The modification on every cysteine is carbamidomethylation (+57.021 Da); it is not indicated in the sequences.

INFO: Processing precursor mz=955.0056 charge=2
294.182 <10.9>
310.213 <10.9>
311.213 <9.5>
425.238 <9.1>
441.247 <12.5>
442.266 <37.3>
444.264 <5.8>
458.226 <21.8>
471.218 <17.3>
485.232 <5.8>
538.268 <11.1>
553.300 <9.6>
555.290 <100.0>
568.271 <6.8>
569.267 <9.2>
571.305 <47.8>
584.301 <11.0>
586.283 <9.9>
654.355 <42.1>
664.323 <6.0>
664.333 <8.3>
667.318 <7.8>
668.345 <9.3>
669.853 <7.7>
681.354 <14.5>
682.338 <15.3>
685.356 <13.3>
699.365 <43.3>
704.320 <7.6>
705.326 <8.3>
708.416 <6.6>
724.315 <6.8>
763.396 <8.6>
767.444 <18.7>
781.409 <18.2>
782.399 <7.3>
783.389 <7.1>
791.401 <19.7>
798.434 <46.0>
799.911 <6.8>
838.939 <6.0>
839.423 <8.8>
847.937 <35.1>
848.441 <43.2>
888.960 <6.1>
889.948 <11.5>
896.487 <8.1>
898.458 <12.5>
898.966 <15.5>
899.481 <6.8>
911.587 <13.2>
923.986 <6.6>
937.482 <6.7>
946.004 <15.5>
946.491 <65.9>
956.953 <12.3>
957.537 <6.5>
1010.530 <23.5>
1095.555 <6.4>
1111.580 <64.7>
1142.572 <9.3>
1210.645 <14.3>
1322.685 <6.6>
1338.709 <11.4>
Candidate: ITLNEQVTNELVNFFK (confident)
Chemical formula: C87H137N21O27 | Error: -1.4 ppm | Matched intensity: 80% | Cleavages seen: 14 of 15 | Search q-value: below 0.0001 | Neutral mass: 1907.997 Da | Order not shown by the fragments: F15-K16
Labelled peaks: y2 (294.182); b3-H2O (310.213); b4-NH3 (425.238); y3 (441.247); b4 (442.266); internal TLNE (458.226); internal NEQV (471.218); internal LNEQ (485.232); y4-NH3 (538.268); b5-H2O (553.300); y4 (555.290); b5 (571.305); y5 (654.355); y11++ (669.853); b6-H2O (681.354); b6-NH3 (682.338); b6 (699.365); y6 (767.444); b7-NH3 (781.409); y13-H2O++ (782.399); y13++ (791.401); b7 (798.434); y14-H2O++ (838.939); y14-NH3++ (839.423); y14++ (847.937); y14++ iso1 (848.441); y15-NH3++ (889.948); y7 (896.487); y15++ (898.458); y15++ iso1 (898.966); b8 (899.481); parent-H2O++ (946.004); parent-NH3++ (946.491); y8 (1010.530); y9 (1111.580); b10 (1142.572); y10 (1210.645); y11 (1338.709)

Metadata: The sample was obtained from Flavobacterium sp. F52. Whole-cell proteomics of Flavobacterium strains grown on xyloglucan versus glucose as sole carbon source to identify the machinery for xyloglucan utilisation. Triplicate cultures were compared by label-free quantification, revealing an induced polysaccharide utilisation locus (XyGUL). Recorded for this sample: strain: DSM2064 (UW101); material: whole cells; medium: minimal A medium with glucose. Protease for the digest: trypsin. The instrument in this experiment was Orbitrap Fusion.